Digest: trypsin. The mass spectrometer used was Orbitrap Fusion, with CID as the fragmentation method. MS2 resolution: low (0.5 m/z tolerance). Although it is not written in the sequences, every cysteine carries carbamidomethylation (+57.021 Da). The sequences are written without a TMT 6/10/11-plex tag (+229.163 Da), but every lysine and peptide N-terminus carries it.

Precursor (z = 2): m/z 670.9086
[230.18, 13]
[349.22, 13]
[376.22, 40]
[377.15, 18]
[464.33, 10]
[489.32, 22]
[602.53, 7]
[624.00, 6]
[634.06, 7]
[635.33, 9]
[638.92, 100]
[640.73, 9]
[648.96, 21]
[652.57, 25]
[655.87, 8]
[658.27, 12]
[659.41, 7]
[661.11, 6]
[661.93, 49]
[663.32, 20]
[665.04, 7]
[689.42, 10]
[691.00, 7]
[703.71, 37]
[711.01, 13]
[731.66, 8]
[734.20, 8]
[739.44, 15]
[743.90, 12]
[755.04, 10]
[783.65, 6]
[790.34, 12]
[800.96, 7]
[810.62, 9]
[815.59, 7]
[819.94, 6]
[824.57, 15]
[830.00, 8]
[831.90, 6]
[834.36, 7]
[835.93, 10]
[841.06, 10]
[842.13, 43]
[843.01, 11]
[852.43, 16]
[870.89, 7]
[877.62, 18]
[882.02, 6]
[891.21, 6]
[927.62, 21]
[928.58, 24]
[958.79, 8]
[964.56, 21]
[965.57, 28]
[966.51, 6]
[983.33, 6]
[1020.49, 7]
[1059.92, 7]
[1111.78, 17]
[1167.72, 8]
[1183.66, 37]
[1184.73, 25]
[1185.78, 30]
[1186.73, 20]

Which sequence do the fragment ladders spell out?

A precursor at m/z 670.9086 with charge 2+ means a neutral mass of 1339.803 Da.

Take water plus a proton (19.018) as the start and read the y series from the C-terminus:
y1 376.22: +357.20 = K(+229.16)
y2 489.32: +113.10 = L/I
y3 602.53: +113.21 = L/I
y4 689.42: +86.89 = S
y6 877.62: +188.20 = a gap, perhaps G + M, or S + T
y7 964.56: +86.94 = S
How far from the last y ion to MH+? 376.25 = F with the terminal +229.16

We read the b series from the N-terminus, starting from a proton (1.007):
b2 464.33: +463.32 = a gap, perhaps A + Y, or F + S, or H + P, or M(+15.99) + S, after taking off the terminal +229.16
b? 739.44: +275.11 = a gap, perhaps C(+57.02) + D, or F + Q, or M(+15.99) + Q
b? 852.43: +112.99 = L/I
b? 965.57: +113.14 = L/I
MH+ minus water minus the last b ion: 357.23 = K(+229.16)

Together the steps give FS{188.20}SLLK, with each open stretch written as its mass. I and L are not distinguished.

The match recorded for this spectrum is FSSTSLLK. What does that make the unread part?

- ST: calculated 188.080, observed 188.20
Calculated mass 1339.812 Da; observed 1339.803 Da.

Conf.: confident
Fragment annotation: a1 = 349.22, y1 = 376.22, b2 = 464.33, y2 = 489.32, y3 = 602.53, parent-18^2 = 661.93, y4 = 689.42, b5 = 739.44, b6-18 = 834.36, b6 = 852.43, y6 = 877.62, y7 = 964.56, b7 = 965.57, b7+i = 966.51